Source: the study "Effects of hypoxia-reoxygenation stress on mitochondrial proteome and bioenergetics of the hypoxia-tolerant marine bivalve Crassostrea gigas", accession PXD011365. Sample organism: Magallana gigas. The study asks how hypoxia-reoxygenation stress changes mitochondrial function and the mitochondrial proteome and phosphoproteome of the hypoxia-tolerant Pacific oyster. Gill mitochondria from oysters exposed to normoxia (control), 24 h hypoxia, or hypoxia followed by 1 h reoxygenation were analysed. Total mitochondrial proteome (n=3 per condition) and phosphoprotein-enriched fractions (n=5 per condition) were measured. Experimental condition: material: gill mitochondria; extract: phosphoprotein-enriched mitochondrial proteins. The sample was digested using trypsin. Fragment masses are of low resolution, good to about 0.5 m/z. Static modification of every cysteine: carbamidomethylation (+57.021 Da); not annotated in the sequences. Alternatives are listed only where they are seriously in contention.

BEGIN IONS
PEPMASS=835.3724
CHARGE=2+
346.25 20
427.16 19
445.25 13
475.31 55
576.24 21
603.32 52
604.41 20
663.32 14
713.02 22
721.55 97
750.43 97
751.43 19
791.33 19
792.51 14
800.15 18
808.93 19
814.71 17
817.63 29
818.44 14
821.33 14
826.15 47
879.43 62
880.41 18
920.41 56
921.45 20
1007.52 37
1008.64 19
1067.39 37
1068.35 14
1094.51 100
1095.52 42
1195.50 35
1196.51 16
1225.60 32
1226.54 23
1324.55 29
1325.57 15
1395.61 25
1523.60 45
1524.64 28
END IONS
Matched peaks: y_3 (346.25), y_4 (475.31), y_5 (603.32), y_6 (750.43), y_7 (879.43), y_8 (1007.52), y_9 (1094.51), y_10 (1225.60), y_12(2+) (721.55), b_4 (445.25), b_5 (576.24), b_6 (663.32), b_7 (791.33), b_8 (920.41), b_9 (1067.39), b_10 (1195.50), b_11 (1324.55), b_12 (1395.61), b_13 (1523.60), b_4-H2O (427.16), parent-H2O(2+) (826.15), y_5 13C (604.41), y_6 13C (751.43), y_7 13C (880.41), b_8 13C (921.45), y_8 13C (1008.64), b_9 13C (1068.35), y_9 13C (1095.52), b_10 13C (1196.51), y_10 13C (1226.54), b_11 13C (1325.57), b_13 13C (1524.64)
Assignment: DISEMSQEFQEAQK, 0.99
Modified residues: none; Elemental formula: C69H108N18O28S; Theoretical neutral mass: 1668.7301 Da; Error: +0.1 ppm; Share of listed intensity explained: 89%; Bond coverage: 11 of 13; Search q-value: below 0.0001; Source protein: NAD(P) transhydrogenase, mitochondrial (CGI_10012611, K1QU53); Taxon: Magallana gigas; Neutral mass: 1668.730 Da; Order not fixed by the main ion series: D1-I2, S3-E4